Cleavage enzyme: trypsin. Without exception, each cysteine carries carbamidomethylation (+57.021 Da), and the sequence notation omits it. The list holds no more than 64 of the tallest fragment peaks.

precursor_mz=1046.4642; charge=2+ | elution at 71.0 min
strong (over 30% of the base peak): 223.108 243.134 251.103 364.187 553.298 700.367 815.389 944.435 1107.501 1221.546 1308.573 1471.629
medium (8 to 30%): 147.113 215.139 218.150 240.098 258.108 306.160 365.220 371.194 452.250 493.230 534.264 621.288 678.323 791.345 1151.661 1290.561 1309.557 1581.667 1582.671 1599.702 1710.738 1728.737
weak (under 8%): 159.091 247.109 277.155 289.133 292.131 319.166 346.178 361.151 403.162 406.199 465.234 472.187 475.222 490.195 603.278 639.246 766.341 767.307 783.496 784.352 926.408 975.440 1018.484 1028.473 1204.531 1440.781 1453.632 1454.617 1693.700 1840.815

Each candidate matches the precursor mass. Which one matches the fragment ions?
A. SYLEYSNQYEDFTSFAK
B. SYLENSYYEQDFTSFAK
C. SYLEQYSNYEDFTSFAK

C - SYLEQYSNYEDFTSFAK. A count of matched b and y ions gives 14 for A, 12 for B and 19 for C.

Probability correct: 0.99
Peak identities: 1308.573 [y(11)]; 1471.629 [y(12)]; 251.103 [b(2)]; 223.108 [a(2)]; 1107.501 [y(9)]; 944.435 [y(8)]; 1221.546 [y(10)]; 364.187 [b(3)]; 815.389 [y(7)]; 243.134 [internal LE]; 553.298 [y(5)]; 700.367 [y(6)]; 452.250 [y(4)]; 1599.702 [y(13)]; 1582.671 [y(13)-NH3]; 1728.737 [y(14)]; 371.194 [internal LEQ]; 493.230 [b(4)]; 218.150 [y(2)]; 365.220 [y(3)]; 258.108 [internal EQ]; 621.288 [b(5)]; 1290.561 [y(11)-H2O]; 240.098 [internal EQ-H2O]; 1710.738 [y(14)-H2O]; 147.113 [y(1)]; 215.139 [internal LE-CO]; 791.345 [y(13)-H2O^2]; 784.352 [b(6)]; 475.222 [b(4)-H2O]; 1453.632 [y(12)-H2O]; 603.278 [b(5)-H2O]; 346.178 [b(3)-H2O]; 1454.617 [y(12)-NH3]; 465.234 [a(4)]; 766.341 [b(6)-H2O]; 277.155 [internal YL]; 292.131 [internal QY]; 406.199 [internal YLE]